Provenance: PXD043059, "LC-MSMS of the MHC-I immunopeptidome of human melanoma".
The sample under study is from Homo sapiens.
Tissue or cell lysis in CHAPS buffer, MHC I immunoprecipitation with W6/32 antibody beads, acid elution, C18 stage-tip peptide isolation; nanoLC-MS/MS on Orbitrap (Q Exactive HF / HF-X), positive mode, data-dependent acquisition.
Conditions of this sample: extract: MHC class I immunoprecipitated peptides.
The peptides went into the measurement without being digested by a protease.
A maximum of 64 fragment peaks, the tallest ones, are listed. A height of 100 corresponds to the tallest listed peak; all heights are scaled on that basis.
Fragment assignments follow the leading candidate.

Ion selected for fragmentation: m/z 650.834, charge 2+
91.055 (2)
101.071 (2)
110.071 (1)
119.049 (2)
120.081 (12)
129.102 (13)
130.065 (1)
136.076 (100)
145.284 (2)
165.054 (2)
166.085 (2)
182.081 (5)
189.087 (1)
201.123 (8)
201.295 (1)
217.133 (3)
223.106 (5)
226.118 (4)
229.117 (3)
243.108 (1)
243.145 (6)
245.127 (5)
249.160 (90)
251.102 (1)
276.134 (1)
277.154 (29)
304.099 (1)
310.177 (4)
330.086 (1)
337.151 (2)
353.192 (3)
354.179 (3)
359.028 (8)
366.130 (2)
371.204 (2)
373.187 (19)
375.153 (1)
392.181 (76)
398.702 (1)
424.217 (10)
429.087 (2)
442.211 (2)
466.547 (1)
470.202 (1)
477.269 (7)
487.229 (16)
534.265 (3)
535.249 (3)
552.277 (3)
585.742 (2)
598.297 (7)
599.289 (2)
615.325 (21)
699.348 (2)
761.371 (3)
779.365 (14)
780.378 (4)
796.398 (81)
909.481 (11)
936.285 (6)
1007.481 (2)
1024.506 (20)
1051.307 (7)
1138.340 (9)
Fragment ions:
- Y immonium, 136.076
- a2, 249.160
- y6, 796.398
- b3, 392.181
- b2, 277.154
- int. PFQNK, 615.325
- y8, 1024.506
- int. PFQ, 373.187
- int. PFQN, 487.229
- y6-NH3, 779.365
- F immonium, 120.081
- y7, 909.481
- y3, 424.217
- int. ID-CO, 201.123
- int. NK, 243.145
- y1, 182.081
- int. PF, 245.127
- y2, 310.177
- y4-NH3, 535.249
- y4-H2O, 534.265
- int. PF-CO, 217.133
- y4, 552.277
- int. ID, 229.117
- y5, 699.348
- y8-NH3, 1007.481
- int. QNK, 371.204
- Q immonium, 101.071
- int. FQ, 276.134
- int. QN, 243.108
- y6++, 398.702
Likeliest peptide: YIDIPFQNKY - 0.99
Modified residues: none
Bonds covered: 8 of 9
Protein: Noelin (OLFM1, Q99784)
Location: 437-446
Stretches of unproven order: Y1-I2